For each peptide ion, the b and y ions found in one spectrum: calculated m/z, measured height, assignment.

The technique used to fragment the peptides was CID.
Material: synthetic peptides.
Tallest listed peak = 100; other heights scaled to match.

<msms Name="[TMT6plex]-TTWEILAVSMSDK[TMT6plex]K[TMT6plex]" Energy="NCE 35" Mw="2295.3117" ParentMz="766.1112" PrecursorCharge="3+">
<Mz>331.218 367.270 376.276 424.784 432.266 468.300 533.820 577.336 618.345 626.870 662.389 718.931 733.534 747.387 775.473 839.994 848.561 860.472 933.034 935.593 961.029 973.556 983.558 1044.593 1066.633 1143.661 1153.665 1230.693 1252.734 1323.771 1436.855 1563.793</Mz>
<intensity>9 87 60 4 9 7 13 38 18 18 27 40 56 100 16 16 18 49 18 29 27 27 22 36 16 20 31 7 11 9 4 18</intensity>
<assignment>"b1" "y2^2" "y1" "y3^2" "b2" "y4^2" "y5^2" "y6^2" "b3" "y7^2" "y8^2" "y9^2" "y2" "b4" "y10^2" "y11^2" "y3" "b5" "y12^2" "y4" "b13^2" "b6" "y13^2" "b7" "y5" "b8" "y6" "b9" "y7" "y8" "y9" "b12"</assignment>
</msms>

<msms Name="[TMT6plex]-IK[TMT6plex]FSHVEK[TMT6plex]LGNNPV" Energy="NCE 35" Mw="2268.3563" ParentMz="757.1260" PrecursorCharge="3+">
<Mz>343.254 350.760 424.294 467.810 536.339 585.874 613.330 650.395 668.383 700.512 711.899 829.024 847.581 885.566 914.077 934.613 964.062 970.588 971.098 1028.120 1071.672 1099.631 1198.699</Mz>
<intensity>5 5 10 24 71 33 10 38 10 14 10 33 5 33 14 10 10 52 29 100 10 24 14</intensity>
<assignment>"b1" "b2^2" "b3^2" "b4^2" "b5^2" "b6^2" "y6" "b7^2" "y10^2" "b2" "y11^2" "b8^2" "b3" "b9^2" "b10^2" "b4" "y13^2" "y7" "b11^2" "b12^2" "b5" "y8" "y9"</assignment>
</msms>

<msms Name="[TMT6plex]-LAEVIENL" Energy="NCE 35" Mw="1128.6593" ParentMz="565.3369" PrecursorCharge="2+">
<Mz>246.145 343.254 375.187 414.291 488.271 543.334 587.340 642.402 716.383 755.486 884.529 998.572</Mz>
<intensity>24 10 22 12 36 94 7 36 1 100 71 18</intensity>
<assignment>"y2" "b1" "y3" "b2" "y4" "b3" "y5" "b4" "y6" "b5" "b6" "b7"</assignment>
</msms>

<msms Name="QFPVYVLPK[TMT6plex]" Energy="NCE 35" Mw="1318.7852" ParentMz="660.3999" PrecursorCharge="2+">
<Mz>276.134 343.244 373.187 376.276 424.776 472.255 473.328 474.310 522.836 586.413 596.371 635.319 685.481 734.387 847.471 848.544 944.524 947.613 1044.666</Mz>
<intensity>4 10 2 63 4 8 100 31 76 64 33 16 26 19 30 43 11 5 17</intensity>
<assignment>"b2" "y4^2" "b3" "y1" "y5^2" "b4" "y2" "y6^2" "y7^2" "y3" "y8^2" "b5" "y4" "b6" "b7" "y5" "b8" "y6" "y7"</assignment>
</msms>

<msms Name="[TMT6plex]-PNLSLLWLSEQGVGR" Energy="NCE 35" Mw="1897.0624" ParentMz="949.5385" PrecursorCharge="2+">
<Mz>327.223 331.209 388.230 441.266 516.289 554.350 629.351 641.382 645.331 672.867 729.409 732.363 754.466 786.431 845.448 867.550 1031.527 1053.629 1144.611 1166.714 1253.745 1257.695 1344.727 1382.788 1457.811 1510.847 1567.868 1571.854 1666.937 1723.958</Mz>
<intensity>1 1 6 30 29 29 1 47 9 1 1 38 66 3 42 100 73 48 49 35 11 27 48 13 11 6 4 7 3 11</intensity>
<assignment>"b1" "y3" "y4" "b2" "y5" "b3" "y11^2" "b4" "y6" "y12^2" "y13^2" "y7" "b5" "y14^2" "y8" "b6" "y9" "b7" "y10" "b8" "b9" "y11" "y12" "b10" "y13" "b11" "b12" "y14" "b13" "b14"</assignment>
</msms>

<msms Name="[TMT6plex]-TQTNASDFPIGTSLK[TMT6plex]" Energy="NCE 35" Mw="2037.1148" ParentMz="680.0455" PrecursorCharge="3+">
<Mz>331.218 376.276 459.276 472.803 489.360 546.337 560.324 576.392 603.850 647.366 734.461 739.906 745.404 790.430 832.436 847.545 854.459 944.598 947.463 1094.532 1304.668</Mz>
<intensity>2 65 2 20 50 12 3 19 9 100 39 2 4 3 23 5 4 9 24 43 4</intensity>
<assignment>"b1" "y1" "b2" "y7^2" "y2" "y8^2" "b3" "y3" "y9^2" "y10^2" "y5" "y12^2" "b5" "y13^2" "b6" "y6" "y14^2" "y7" "b7" "b8" "b10"</assignment>
</msms>

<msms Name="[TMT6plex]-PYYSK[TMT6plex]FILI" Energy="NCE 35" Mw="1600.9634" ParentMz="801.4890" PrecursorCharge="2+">
<Mz>490.286 549.323 556.849 622.858 653.350 679.400 735.942 740.382 862.596 949.628 1097.640 1112.692 1244.708 1275.755</Mz>
<intensity>5 9 11 51 6 100 95 3 2 6 1 3 1 2</intensity>
<assignment>"b2" "b5^2" "y7^2" "b6^2" "b3" "b7^2" "b8^2" "b4" "y5" "y6" "b5" "y7" "b6" "y8"</assignment>
</msms>

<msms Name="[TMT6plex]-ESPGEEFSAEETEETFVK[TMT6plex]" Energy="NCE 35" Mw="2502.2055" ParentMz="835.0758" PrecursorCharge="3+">
<Mz>359.213 376.276 446.245 475.344 622.413 723.460 729.362 823.412 852.503 858.404 981.545 1082.593 1092.505 1163.542 1292.584 1421.627 1522.675</Mz>
<intensity>8 72 8 100 33 19 8 19 11 11 8 3 8 14 11 8 3</intensity>
<assignment>"b1" "y1" "b2" "y2" "y3" "y4" "b5" "y12^2" "y5" "b6" "y6" "y7" "b8" "b9" "b10" "b11" "b12"</assignment>
</msms>

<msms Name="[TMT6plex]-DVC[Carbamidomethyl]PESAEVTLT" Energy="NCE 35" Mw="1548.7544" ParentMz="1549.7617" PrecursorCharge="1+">
<Mz>444.266 604.296 701.349 830.392 917.424 946.473 988.461 1117.503 1216.572 1317.619 1430.703</Mz>
<intensity>3 23 1 25 20 2 29 100 83 47 47</intensity>
<assignment>"b2" "b3" "b4" "b5" "b6" "y9" "b7" "b8" "b9" "b10" "b11"</assignment>
</msms>

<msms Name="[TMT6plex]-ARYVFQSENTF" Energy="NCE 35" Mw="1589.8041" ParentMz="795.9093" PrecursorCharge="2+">
<Mz>267.134 301.207 381.177 433.758 457.308 497.787 510.219 541.303 597.251 605.825 620.372 645.809 662.846 713.370 719.440 725.310 866.509 872.378 994.567 1081.599 1134.510 1210.642 1290.611 1324.685</Mz>
<intensity>4 5 2 4 5 16 2 11 10 65 6 2 100 85 25 4 22 4 34 11 1 24 3 12</intensity>
<assignment>"y2" "b1" "y3" "b5^2" "b2" "b6^2" "y4" "b7^2" "y5" "b8^2" "b3" "y10^2" "b9^2" "b10^2" "b4" "y6" "b5" "y7" "b6" "b7" "y9" "b8" "y10" "b9"</assignment>
</msms>

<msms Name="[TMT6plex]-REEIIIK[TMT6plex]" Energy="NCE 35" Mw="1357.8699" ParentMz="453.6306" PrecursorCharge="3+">
<Mz>188.642 258.161 301.726 322.682 358.268 376.276 379.224 435.766 487.310 489.360 492.308 515.314 602.444 715.528 757.441 844.570</Mz>
<intensity>3 8 1 16 2 42 1 8 3 6 14 16 100 65 2 2</intensity>
<assignment>"y1^2" "b2^2" "y3^2" "b3^2" "y4^2" "y1" "b4^2" "b5^2" "y6^2" "y2" "b6^2" "b2" "y3" "y4" "b4" "y5"</assignment>
</msms>

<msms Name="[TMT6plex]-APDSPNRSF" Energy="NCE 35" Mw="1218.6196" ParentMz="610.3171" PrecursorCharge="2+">
<Mz>253.118 301.207 398.260 409.219 484.262 513.287 523.262 527.778 600.319 620.315 707.347 811.415 919.427</Mz>
<intensity>2 17 1 1 15 100 1 14 25 13 98 2 20</intensity>
<assignment>"y2" "b1" "b2" "y3" "b7^2" "b3" "y4" "b8^2" "b4" "y5" "y6" "b6" "y8"</assignment>
</msms>

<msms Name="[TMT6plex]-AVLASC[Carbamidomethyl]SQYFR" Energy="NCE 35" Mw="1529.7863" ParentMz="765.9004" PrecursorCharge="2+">
<Mz>301.207 322.187 400.276 430.690 485.251 513.360 566.266 584.397 613.309 615.800 671.429 700.341 831.460 860.372 918.492 947.404 1018.441 1046.550 1131.525 1209.614 1230.594 1356.682</Mz>
<intensity>64 5 82 3 20 79 2 58 15 3 26 20 20 17 12 67 100 38 97 26 73 45</intensity>
<assignment>"b1" "y2" "b2" "y6^2" "y3" "b3" "y9^2" "b4" "y4" "y10^2" "b5" "y5" "b6" "y6" "b7" "y7" "y8" "b8" "y9" "b9" "y10" "b10"</assignment>
</msms>

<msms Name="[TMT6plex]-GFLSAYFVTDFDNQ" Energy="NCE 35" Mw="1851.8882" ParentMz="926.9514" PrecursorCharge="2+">
<Mz>523.215 547.344 634.376 638.242 705.413 739.289 838.358 868.477 985.426 1015.545 1114.613 1148.490 1215.661 1330.688 1477.756 1592.783</Mz>
<intensity>6 12 12 12 31 56 19 62 31 50 100 12 31 12 12 12</intensity>
<assignment>"y4" "b3" "b4" "y5" "b5" "y6" "y7" "b6" "y8" "b7" "b8" "y9" "b9" "b10" "b11" "b12"</assignment>
</msms>